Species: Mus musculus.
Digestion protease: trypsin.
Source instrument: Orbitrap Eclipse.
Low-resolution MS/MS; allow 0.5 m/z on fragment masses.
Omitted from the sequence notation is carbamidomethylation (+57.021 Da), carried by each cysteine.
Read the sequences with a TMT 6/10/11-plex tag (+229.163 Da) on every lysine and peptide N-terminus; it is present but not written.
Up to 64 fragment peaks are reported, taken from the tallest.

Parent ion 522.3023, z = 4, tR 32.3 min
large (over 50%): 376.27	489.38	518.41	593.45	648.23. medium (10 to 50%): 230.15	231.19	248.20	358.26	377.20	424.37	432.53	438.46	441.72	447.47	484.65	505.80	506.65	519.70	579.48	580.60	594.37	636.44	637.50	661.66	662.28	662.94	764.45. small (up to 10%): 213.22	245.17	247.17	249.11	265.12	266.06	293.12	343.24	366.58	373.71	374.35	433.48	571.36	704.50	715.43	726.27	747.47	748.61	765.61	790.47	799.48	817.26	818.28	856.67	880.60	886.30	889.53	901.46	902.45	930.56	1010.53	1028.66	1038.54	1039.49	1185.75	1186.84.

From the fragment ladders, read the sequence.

The precursor is at m/z 522.3023, its charge is 4+, and its neutral mass is 2085.180 Da.

y series from the C-terminal end, starting value H2O + H+ (19.018):
y1 376.27: +357.25 = K(+229.16)
y2 489.38: +113.11 = L/I
y3 636.44: +147.06 = F
y4 764.45: +128.01 = Q
y5 901.46: +137.01 = H
Last y ion to MH+: 1184.73 = a gap that this step does not resolve

b series, N-terminal residue first, counted from a proton (1.007):
b2 715.43: +714.42 = a gap that fits K(+229.16) + Q, after taking off the terminal +229.16 (order open)
b4 1038.54: +323.11 = a gap that fits C(+57.02) + Y, or H + W (order open)
b5 1185.75: +147.21 = F

From these steps alone: (714.42 Da)(323.11 Da)FHQFLK. Read L as L or I.

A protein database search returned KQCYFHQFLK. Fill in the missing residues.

714.42: [+229.1629]-K[+229.1629]Q, 714.479 by calculation
323.11: C[+57.0215]Y, 323.094 by calculation
Whole peptide: calculated 2085.180 Da, measured 2085.180.

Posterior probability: 99%
Peak annotations: y1 = 376.27; y2 = 489.38; y2^2 = 245.17; y3 = 636.44; y4 = 764.45; y5 = 901.46; b2 = 715.43; b3^2 = 438.46; b4 = 1038.54; b4^2 = 519.70; b5 = 1185.75; b5^2 = 593.45; b6^2 = 662.28; b6^3 = 441.72; b7^3 = 484.65; b8^2 = 799.48; y4-NH3 = 747.47; b8-H2O^2 = 790.47; b2^2 or y1-H2O = 358.26; y1+i = 377.20; y3+i = 637.50; y4+i = 765.61; b4+i = 1039.49; b5+i = 1186.84